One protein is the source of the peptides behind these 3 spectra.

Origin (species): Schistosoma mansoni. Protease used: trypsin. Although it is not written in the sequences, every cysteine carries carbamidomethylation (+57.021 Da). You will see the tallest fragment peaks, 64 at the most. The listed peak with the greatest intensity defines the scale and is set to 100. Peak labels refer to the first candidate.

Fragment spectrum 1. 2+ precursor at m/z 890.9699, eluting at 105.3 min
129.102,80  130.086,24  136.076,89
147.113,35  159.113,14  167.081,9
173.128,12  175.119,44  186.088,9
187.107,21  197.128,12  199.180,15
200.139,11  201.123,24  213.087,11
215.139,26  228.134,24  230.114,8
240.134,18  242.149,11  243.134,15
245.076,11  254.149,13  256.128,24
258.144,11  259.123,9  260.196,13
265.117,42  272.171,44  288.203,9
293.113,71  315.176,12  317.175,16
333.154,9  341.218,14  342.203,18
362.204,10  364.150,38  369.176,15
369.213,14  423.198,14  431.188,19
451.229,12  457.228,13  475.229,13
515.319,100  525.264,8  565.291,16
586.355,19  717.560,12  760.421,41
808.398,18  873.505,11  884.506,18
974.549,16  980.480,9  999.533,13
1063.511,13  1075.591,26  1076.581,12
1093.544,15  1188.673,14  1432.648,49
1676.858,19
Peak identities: 147.113: y1; 260.196: y2; 515.319: y5; 586.355: y6; 760.421: y8; 873.505: y9; 974.549: y10; 1075.591: y11; 1188.673: y12; 293.113: b2; 364.150: b3; 129.102: y1-H2O; 130.086: y1-NH3; 265.117: a2; 230.114: int. AGT; 256.128: int. SAP; 369.213: int. PSAI; 136.076: Imm-Y
Top candidate: YEAAGTLTTLSSAPSAIK - 99%

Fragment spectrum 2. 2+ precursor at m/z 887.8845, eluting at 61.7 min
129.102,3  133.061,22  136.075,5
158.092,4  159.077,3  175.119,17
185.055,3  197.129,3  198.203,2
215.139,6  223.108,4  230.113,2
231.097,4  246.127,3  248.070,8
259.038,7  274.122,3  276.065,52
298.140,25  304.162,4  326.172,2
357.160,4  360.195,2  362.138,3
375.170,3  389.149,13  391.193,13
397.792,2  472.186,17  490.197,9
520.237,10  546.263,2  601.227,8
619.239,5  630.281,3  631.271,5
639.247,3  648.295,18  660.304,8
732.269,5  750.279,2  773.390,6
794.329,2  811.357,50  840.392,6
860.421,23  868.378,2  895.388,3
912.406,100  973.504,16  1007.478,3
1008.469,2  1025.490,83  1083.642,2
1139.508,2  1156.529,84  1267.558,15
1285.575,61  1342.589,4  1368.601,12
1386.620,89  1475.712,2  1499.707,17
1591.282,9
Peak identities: 175.119: y1; 304.162: y2; 391.193: y3; 520.237: y4; 648.295: y5; 811.357: y6; 912.406: y7; 1025.490: y8; 1156.529: y9; 1285.575: y10; 1386.620: y11; 1499.707: y12; 276.065: b2; 389.149: b3; 490.197: b4; 619.239: b5; 750.279: b6; 158.092: y1-NH3; 630.281: y5-H2O; 631.271: y5-NH3; 794.329: y6-NH3; 1007.478: y8-H2O; 1008.469: y8-NH3; 1139.508: y9-NH3; 1267.558: y10-H2O; 1368.601: y11-H2O; 472.186: b4-H2O; 601.227: b5-H2O; 732.269: b6-H2O; 248.070: a2; 197.129: int. LT-H2O; 215.139: int. LT; 231.097: int. TE; 246.127: int. CL-CO; 274.122: int. CL; 357.160: int. CLT-H2O; 362.138: int. TEM; 375.170: int. CLT; 136.075: Imm-Y
Top candidate: DCLTEMLTYQESER - 99%
Probable co-eluting peptide: TQSGSPSEGILQSGDEILSINGENAR (3+, m/z 887.10): 230.113: b2; 546.263: y5; 660.304: y6; 773.390: y7; 860.421: y8; 973.504: y9

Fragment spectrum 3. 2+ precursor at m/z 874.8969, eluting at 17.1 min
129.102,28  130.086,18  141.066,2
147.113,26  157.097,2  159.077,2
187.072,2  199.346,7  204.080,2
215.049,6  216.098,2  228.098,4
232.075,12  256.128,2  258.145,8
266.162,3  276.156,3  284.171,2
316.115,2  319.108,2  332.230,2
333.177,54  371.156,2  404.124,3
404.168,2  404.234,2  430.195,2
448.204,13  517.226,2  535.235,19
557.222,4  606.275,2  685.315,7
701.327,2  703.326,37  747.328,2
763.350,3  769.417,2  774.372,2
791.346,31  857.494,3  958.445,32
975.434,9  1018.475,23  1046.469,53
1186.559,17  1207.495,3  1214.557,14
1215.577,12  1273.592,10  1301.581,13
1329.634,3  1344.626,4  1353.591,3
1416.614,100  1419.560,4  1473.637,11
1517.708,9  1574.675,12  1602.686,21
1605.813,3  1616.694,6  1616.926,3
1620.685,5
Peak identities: 147.113: y1; 276.156: y2; 333.177: y3; 448.204: y4; 535.235: y5; 606.275: y6; 703.326: y7; 774.372: y8; 958.445: y10; 1329.634: y13; 1517.708: y15; 232.075: b2; 319.108: b3; 791.346: b7; 975.434: b9; 1046.469: b10; 1214.557: b12; 1301.581: b13; 1416.614: b14; 1473.637: b15; 1602.686: b16; 129.102: y1-H2O; 130.086: y1-NH3; 258.145: y2-H2O; 430.195: y4-H2O; 517.226: y5-H2O; 685.315: y7-H2O; 204.080: a2; 763.350: a7; 1018.475: a10; 1186.559: a12; 1273.592: a13; 141.066: int. SA-H2O; 159.077: int. SA; 187.072: int. GE; 216.098: int. TN; 256.128: int. PSA; 371.156: int. PASD; 557.222: int. PASDGE
Top candidate: ACSTNTRPSAPASDGEK - 99%

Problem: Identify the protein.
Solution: Coatomer subunit beta (A0A3Q0KKR9).

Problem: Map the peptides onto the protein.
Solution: YEAAGTLTTLSSAPSAIK (261-278), ACSTNTRPSAPASDGEK (364-380), DCLTEMLTYQESER (689-702).

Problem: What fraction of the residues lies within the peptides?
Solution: 49 of its 1048 residues (5%).